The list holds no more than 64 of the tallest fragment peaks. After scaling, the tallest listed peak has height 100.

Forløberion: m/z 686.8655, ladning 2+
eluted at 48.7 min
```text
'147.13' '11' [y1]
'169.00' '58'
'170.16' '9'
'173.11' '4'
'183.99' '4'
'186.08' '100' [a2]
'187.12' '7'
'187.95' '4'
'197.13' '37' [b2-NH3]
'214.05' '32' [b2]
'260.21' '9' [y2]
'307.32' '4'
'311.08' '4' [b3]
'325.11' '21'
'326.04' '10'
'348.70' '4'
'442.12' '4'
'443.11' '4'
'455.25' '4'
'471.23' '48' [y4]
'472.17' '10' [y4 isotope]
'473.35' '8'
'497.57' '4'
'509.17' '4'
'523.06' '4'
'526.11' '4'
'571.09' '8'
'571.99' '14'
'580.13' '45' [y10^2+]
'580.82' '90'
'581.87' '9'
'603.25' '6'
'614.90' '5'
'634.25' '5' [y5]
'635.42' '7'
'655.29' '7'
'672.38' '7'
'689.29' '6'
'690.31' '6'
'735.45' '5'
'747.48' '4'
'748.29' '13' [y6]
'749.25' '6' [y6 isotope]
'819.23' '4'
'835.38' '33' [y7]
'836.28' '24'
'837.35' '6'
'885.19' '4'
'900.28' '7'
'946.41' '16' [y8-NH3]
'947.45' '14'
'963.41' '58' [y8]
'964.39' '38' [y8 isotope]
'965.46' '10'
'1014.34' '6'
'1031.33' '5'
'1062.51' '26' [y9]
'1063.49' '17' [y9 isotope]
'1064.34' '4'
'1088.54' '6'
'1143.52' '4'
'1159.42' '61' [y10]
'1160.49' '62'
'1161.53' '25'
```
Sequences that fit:
1. NVPVQSNYPNLK	99%
Precursor error: +1.3 ppm
Share of listed intensity explained: 53%
Backbone bonds with an ion: 9 of 11
Protein: UPF0182 protein HMPREF0389_01257 (HMPREF0389_01257, D6GT20)
Residues: 465-476
Protein's organism: Filifactor alocis
Measured neutral mass: 1371.716 Da

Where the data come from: Sampled organism(s): Filifactor alocis. The digestion used trypsin. The fragmentation method was HCD, and the measurements were made on Orbitrap Fusion. Fragment m/z values are accurate only to about 0.5.